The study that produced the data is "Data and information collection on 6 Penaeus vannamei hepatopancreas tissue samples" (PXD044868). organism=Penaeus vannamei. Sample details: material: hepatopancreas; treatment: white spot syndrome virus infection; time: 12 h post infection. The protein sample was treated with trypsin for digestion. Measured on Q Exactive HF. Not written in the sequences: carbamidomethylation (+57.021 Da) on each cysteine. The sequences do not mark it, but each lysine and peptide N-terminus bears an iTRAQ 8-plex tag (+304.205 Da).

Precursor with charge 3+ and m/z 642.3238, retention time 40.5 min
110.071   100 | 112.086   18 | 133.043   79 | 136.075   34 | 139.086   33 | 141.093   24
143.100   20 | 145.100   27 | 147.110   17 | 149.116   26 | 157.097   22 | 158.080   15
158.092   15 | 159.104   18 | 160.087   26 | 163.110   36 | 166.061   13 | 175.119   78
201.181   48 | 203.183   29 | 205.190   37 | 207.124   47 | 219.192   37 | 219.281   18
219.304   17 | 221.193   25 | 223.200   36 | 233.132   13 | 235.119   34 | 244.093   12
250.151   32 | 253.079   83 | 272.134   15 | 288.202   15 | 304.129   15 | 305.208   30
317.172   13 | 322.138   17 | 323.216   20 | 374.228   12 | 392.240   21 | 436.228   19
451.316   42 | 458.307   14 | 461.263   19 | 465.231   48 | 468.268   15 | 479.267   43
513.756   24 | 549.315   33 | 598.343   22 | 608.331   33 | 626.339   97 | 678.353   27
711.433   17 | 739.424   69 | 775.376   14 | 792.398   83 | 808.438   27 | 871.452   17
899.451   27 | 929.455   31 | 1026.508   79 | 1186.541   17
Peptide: SSFLCPHNEIFNR
Probability: 99%
Modifications: only the fixed ones; Formula: C78[13C]7H129N24[15N]O24S; Monoisotopic mass: 1923.9568 Da; Share of listed intensity explained: 55%; Cleavages seen: 11 of 12; Source protein: Obstructor F2 (A0A6S4IPB2); Organism: Penaeus vannamei; Neutral mass: 1923.950 Da
Peak identities:
110.071   100 = Imm-H | 112.086   18 = Imm-R-NH3 | 133.043   79 = Imm-C(cam) | 136.075   34 = ? | 139.086   33 = ? | 141.093   24 = ?
143.100   20 = ? | 145.100   27 = ? | 147.110   17 = ? | 149.116   26 = ? | 157.097   22 = ? | 158.080   15 = ?
158.092   15 = y1-NH3 | 159.104   18 = ? | 160.087   26 = ? | 163.110   36 = ? | 166.061   13 = ? | 175.119   78 = y1
201.181   48 = ? | 203.183   29 = ? | 205.190   37 = ? | 207.124   47 = internal PH-CO | 219.192   37 = ? | 219.281   18 = ?
219.304   17 = ? | 221.193   25 = ? | 223.200   36 = ? | 233.132   13 = ? | 235.119   34 = internal PH | 244.093   12 = internal NE
250.151   32 = ? | 253.079   83 = ? | 272.134   15 = y2-NH3 | 288.202   15 = ? | 304.129   15 = ? | 305.208   30 = ?
317.172   13 = ? | 322.138   17 = ? | 323.216   20 = ? | 374.228   12 = ? | 392.240   21 = b1 | 436.228   19 = y3
451.316   42 = ? | 458.307   14 = ? | 461.263   19 = b2-H2O | 465.231   48 = y7++ | 468.268   15 = ? | 479.267   43 = b2
513.756   24 = y8++ | 549.315   33 = y4 | 598.343   22 = a3 | 608.331   33 = b3-H2O | 626.339   97 = b3 | 678.353   27 = y5
711.433   17 = a4 | 739.424   69 = b4 | 775.376   14 = y6-NH3 | 792.398   83 = y6 | 808.438   27 = ? | 871.452   17 = ?
899.451   27 = b5 | 929.455   31 = y7 | 1026.508   79 = y8 | 1186.541   17 = y9